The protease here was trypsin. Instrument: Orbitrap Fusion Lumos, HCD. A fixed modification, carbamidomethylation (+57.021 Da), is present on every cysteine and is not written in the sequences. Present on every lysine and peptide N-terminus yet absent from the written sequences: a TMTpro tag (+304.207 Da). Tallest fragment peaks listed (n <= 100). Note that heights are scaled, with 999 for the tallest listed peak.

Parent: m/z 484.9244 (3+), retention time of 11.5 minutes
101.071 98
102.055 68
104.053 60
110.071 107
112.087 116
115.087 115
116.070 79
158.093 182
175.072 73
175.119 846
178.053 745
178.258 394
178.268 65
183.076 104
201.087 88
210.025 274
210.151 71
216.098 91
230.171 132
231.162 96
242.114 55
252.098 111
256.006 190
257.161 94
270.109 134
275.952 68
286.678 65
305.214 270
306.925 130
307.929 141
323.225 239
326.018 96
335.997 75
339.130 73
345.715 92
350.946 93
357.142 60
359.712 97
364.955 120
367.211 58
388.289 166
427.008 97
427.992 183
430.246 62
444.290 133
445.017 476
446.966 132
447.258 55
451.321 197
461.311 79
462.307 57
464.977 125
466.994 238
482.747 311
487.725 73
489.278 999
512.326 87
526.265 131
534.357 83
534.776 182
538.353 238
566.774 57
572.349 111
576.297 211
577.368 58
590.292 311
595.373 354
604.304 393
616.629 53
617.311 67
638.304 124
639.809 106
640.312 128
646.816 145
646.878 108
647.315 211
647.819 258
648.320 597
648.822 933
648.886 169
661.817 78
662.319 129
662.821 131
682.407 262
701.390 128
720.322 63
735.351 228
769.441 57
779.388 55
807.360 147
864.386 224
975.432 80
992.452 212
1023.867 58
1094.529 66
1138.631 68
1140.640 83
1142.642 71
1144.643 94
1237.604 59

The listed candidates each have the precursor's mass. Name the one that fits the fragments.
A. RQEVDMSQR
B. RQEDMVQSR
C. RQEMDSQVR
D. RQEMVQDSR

The answer is C.

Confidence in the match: near certain
Fragment ions:
y4+ 489.278
y1+ 175.119
y5+ 604.304
b7++ 590.292
b5++ 482.747
cleaved tag 305.214
y6+ 735.351
y7+ 864.386
y8+ 992.452
y1-NH3+ 158.093
b6++ 526.265
b3-NH3+ 701.390
imm(R-NH3) 112.087
b2-NH3+ 572.349
imm(Q) 101.071
b3++ 359.712
b1++ 231.162
y2-NH3+ 257.161
y8-NH3+ 975.432
b1+ 461.311
y8-H2O++ 487.725
imm(E) 102.055
b2-NH3++ 286.678
imm(M) 104.053